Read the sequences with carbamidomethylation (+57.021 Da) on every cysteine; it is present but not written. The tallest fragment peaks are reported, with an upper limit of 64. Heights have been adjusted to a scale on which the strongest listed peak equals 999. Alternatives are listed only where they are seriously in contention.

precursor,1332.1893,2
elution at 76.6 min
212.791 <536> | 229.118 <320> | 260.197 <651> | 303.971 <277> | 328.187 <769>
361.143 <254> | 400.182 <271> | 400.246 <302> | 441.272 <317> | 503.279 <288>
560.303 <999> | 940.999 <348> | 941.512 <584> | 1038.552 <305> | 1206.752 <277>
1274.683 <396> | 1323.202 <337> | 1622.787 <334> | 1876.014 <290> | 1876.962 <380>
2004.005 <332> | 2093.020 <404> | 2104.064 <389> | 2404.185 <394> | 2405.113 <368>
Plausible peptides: not identified

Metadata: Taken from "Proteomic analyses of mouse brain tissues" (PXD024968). Origin (species): Mus musculus. enzyme=trypsin. Data were collected with HCD fragmentation on Q Exactive HF.